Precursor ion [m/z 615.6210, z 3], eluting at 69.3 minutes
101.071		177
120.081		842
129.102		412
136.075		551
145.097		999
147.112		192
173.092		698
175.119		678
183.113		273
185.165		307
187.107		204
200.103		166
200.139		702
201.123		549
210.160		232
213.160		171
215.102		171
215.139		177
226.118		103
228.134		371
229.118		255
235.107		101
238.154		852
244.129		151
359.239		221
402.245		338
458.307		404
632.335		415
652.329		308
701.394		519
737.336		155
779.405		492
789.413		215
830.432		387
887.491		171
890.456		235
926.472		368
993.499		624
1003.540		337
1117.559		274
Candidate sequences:
  TAAQDGDM[Oxidation]IFFGADNKK (90%)
Modifications: oxidation on M8; Chemical formula: C79H121N21O28S; Calculated mass: 1843.8411 Da; Explained intensity: 34%; Bonds covered: 7 of 16; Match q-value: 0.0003; Stretches of unproven order: T1-A2, D5-I9, G12-K16
Assignments:
101.071		177 (imm. Q)
120.081		842 (imm. F)
129.102		412 (y(1)-H2O)
136.075		551 (none)
145.097		999 (a(2))
147.112		192 (y(1))
173.092		698 (b(2))
175.119		678 (none)
183.113		273 (none)
185.165		307 (none)
187.107		204 (none)
200.103		166 (none)
200.139		702 (none)
201.123		549 (none)
210.160		232 (none)
213.160		171 (none)
215.102		171 (none)
215.139		177 (none)
226.118		103 (b(3)-H2O)
228.134		371 (none)
229.118		255 (none)
235.107		101 (none)
238.154		852 (none)
244.129		151 (b(3))
359.239		221 (none)
402.245		338 (none)
458.307		404 (none)
632.335		415 (y(6))
652.329		308 (none)
701.394		519 (none)
737.336		155 (y(13)²⁺)
779.405		492 (y(7))
789.413		215 (none)
830.432		387 (none)
887.491		171 (none)
890.456		235 (none)
926.472		368 (y(8))
993.499		624 (none)
1003.540		337 (none)
1117.559		274 (none)

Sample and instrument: Peptides were produced with trypsin as the protease. MS instrument: Q Exactive HF.